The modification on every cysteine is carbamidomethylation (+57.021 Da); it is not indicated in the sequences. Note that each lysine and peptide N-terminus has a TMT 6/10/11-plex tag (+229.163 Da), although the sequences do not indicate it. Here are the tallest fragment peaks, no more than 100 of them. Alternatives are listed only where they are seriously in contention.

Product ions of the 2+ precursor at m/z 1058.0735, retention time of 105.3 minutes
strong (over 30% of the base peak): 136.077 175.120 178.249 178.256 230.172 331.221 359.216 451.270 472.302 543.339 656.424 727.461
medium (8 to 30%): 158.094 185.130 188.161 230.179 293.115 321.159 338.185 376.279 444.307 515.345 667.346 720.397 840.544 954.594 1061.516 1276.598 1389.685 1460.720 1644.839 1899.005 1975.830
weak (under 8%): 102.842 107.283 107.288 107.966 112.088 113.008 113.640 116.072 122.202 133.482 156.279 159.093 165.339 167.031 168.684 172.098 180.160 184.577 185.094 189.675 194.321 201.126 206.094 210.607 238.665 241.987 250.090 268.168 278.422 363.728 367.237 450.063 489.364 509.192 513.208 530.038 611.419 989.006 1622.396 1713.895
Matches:
* ELALALNTTYETDIYR - 0.99
Modifications: only the fixed ones
Molecular formula: C92[13C]4H152N21[15N]O31
Calculated mass: 2114.1098 Da
Share of listed intensity explained: 63%
Bonds covered: 11 of 15
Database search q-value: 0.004
From protein: YicC family protein (Dhaf_3896, B8FSC4)
Taxon: Desulfitobacterium hafniense
Neutral mass: 2114.132 Da
Residues the ladder does not order: T8-E11, T12-D13
Identified fragments: b1 359.22, whole tag 230.17, b3 543.34, y3 451.27, b2 472.30, y1 175.12, b5 727.46, a1 331.22, b4 656.42, immonium Y 136.08, y5 667.35, a2 444.31, b6 840.54, a3 515.35, y2-NH3 321.16, y1-NH3 158.09, b7 954.59, int(LA) 185.13, int(YE) 293.12, y2 338.19, int(YETD) 509.19, immonium R-NH3 112.09

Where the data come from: Material from Desulfitobacterium hafniense DCB-2 was analysed. Conditions of this sample: strain: DCB-2; material: cells; extract: OFF-Gel peptide fraction; fraction: 01. The protease used was trypsin. For these measurements the instrument was Orbitrap Fusion Lumos and fragmentation was done by HCD.